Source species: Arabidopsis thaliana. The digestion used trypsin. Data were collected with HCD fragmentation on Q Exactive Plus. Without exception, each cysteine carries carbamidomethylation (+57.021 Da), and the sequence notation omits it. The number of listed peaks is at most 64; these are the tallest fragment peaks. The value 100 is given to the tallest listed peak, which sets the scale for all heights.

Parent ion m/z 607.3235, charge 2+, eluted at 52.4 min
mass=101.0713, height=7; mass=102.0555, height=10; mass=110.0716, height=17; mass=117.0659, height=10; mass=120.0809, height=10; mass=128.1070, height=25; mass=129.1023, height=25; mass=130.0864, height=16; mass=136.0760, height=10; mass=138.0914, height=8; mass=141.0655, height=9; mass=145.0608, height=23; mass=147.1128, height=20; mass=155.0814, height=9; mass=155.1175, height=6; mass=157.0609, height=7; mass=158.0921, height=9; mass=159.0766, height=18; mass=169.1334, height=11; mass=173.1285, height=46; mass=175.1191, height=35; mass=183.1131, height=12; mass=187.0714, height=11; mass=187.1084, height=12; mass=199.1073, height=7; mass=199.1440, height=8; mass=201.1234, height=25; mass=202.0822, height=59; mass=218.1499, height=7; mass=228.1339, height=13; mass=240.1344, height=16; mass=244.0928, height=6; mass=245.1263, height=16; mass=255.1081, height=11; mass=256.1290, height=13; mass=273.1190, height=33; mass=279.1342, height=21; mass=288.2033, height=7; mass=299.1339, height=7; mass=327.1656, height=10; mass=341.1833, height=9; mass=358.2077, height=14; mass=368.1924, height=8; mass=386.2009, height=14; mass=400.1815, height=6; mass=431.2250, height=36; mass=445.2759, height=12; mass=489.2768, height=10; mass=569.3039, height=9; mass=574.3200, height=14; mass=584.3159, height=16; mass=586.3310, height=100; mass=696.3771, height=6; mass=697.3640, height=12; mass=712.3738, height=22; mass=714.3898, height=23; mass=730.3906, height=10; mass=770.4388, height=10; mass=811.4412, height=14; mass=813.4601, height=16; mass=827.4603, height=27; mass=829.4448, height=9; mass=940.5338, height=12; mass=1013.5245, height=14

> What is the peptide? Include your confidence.
VTGEGPVENLAK, probability 0.99

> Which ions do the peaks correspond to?
- 147.1128: y(1)
- 218.1499: y(2)
- 445.2759: y(4)
- 574.3200: y(5)
- 770.4388: y(7)
- 827.4603: y(8)
- 1013.5245: y(10)
- 201.1234: b(2)
- 129.1023: y(1)-H2O
- 130.0864: y(1)-NH3
- 183.1131: b(2)-H2O
- 240.1344: b(3)-H2O
- 173.1285: a(2)
- 244.0928: int(GEG)
- 102.0555: imm(E)

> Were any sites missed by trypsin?
No site was missed.

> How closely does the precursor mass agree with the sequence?
m/z calculated: 607.3248. Resulting error: -2.1 ppm.

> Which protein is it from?
Chlorophyll a-b binding protein CP26, chloroplastic (LHCB5, Q9XF89), residues 245 to 256; the same sequence is also encoded elsewhere (other genes: 2).